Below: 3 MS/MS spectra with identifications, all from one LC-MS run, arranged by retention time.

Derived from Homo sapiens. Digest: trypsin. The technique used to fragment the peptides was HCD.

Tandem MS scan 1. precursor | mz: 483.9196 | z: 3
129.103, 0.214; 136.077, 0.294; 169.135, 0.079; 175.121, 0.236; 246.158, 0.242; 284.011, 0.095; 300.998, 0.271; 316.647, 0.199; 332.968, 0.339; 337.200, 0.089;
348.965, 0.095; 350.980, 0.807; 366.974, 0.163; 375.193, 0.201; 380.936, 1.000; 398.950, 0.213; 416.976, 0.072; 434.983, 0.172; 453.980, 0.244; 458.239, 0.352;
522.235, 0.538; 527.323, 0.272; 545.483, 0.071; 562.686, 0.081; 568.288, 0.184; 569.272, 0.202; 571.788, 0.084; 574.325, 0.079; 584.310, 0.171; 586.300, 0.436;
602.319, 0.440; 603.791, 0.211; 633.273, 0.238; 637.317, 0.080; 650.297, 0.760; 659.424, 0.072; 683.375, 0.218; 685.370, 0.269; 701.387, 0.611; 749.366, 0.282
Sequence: SSKEGLVVQM[Oxidation]EAR
P(correct): 0.99
Peak assignments: 175.121 is y1 | 246.158 is y2 | 316.647 is y5-H2O++ | 458.239 is y4-CH4SO | 522.235 is y4 | 574.325 is a6 | 584.310 is b6-H2O | 586.300 is y5-CH4SO | 602.319 is b6 | 633.273 is y5-NH3 | 650.297 is y5 | 683.375 is b7-H2O | 685.370 is y6-CH4SO | 701.387 is b7 | 749.366 is y6

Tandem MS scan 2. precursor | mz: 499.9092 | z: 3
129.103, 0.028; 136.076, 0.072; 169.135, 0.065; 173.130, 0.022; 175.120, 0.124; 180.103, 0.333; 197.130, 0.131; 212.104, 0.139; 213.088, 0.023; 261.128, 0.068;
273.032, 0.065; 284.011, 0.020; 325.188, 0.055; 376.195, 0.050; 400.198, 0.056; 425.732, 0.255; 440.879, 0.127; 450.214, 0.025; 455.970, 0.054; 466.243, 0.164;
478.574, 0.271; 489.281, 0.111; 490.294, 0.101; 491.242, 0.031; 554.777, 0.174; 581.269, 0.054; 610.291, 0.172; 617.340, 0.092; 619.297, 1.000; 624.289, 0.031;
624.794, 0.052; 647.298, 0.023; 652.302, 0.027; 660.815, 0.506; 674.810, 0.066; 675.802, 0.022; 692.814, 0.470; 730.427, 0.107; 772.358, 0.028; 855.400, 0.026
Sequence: LM[Oxidation]EEELRDYQR
P(correct): 0.99
Peak assignments: 136.076 is imm Y | 175.120 is y1 | 197.130 is b2-CH4SO | 261.128 is b2 | 425.732 is y6++ | 466.243 is y3 | 478.574 is parent-CH4SO+++ | 554.777 is y8++ | 581.269 is y4 | 610.291 is y9-H2O++ | 619.297 is y9++ | 660.815 is y10-CH4SO++ | 692.814 is y10++

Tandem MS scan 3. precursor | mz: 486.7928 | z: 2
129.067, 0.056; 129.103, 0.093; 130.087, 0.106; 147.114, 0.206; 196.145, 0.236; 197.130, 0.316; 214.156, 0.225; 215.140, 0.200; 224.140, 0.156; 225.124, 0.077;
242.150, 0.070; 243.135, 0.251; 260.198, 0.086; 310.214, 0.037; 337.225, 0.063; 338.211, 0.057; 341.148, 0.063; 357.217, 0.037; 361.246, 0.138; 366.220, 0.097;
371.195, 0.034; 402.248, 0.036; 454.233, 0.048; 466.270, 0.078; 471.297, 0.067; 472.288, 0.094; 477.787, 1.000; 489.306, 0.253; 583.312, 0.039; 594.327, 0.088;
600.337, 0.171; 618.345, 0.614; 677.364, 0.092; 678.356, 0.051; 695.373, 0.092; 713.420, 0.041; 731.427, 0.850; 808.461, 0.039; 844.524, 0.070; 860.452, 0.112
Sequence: QLLEQTLK
P(correct): 0.99
Peak assignments: 129.103 is y1-H2O | 130.087 is y1-NH3 | 147.114 is y1 | 197.130 is internal TL-H2O | 214.156 is a2 | 215.140 is internal TL | 224.140 is b2-H2O | 225.124 is b2-NH3 | 242.150 is b2 | 243.135 is internal LE | 260.198 is y2 | 337.225 is b3-H2O | 338.211 is b3-NH3 | 357.217 is y6-H2O++ | 361.246 is y3 | 366.220 is y6++ | 371.195 is internal LEQ | 466.270 is b4-H2O | 471.297 is y4-H2O | 477.787 is parent-H2O++ | 489.306 is y4 | 594.327 is b5-H2O | 600.337 is y5-H2O | 618.345 is y5 | 695.373 is b6-H2O | 713.420 is y6-H2O | 731.427 is y6 | 808.461 is b7-H2O | 844.524 is y7